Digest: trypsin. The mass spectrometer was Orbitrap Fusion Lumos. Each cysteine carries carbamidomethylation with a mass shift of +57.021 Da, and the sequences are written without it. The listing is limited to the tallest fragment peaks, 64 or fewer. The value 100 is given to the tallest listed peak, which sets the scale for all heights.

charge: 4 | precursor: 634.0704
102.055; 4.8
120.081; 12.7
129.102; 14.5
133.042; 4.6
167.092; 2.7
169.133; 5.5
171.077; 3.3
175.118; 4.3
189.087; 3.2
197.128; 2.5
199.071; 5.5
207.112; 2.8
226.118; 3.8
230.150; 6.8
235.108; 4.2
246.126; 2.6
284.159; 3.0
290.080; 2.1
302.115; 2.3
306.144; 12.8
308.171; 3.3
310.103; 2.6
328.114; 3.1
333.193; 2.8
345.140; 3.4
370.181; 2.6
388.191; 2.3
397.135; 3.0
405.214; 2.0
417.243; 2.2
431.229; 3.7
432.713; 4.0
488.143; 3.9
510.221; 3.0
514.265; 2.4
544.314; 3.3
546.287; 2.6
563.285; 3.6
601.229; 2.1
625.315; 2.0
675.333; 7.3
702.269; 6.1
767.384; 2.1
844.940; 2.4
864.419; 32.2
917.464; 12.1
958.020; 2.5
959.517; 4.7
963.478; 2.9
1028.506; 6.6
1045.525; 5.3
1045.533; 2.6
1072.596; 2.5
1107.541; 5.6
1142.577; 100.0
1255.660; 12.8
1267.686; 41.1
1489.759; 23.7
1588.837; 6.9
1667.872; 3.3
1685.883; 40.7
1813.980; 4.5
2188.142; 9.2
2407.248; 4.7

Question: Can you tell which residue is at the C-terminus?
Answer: Arginine, written R.

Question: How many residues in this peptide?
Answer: 21 residues in total.

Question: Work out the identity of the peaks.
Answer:
y1 +R 175.118
y3 +IE 417.243
y4 +E 546.287
y5 +E 675.333
y7 +NK 917.464
y8 +Q 1045.525
y9 +P 1142.577
y10 +L 1255.660
y12 +SF 1489.759
y13 +V 1588.837
y14 +P 1685.883
y15 +K 1813.980
y16^2+ +T 958.020
y18 +CI 2188.142
y8-NH3 1028.506
y8-H2O^2+ 514.265
y9-NH3^2+ 563.285
y14-H2O 1667.872
b2-H2O 199.071
b3-H2O 328.114
b4-H2O 488.143
b5-H2O 601.229
b6-H2O 702.269
a1 102.055
a2 189.087
internal-PV-CO 169.133
internal-PV 197.128
internal-SF-CO 207.112
internal-PQ 226.118
internal-TK 230.150
internal-SF 235.108
internal-PVS 284.159
internal-EC 290.080
internal-PVSF 431.229
internal-PVSFL 544.314
Imm-F 120.081
Imm-C(cam) 133.042

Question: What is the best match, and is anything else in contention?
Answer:
1. ESECITKPVSFLPQNKEEIER, 0.99

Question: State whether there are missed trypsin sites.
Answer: The missed-cleavage count is 1, with no cut after K16.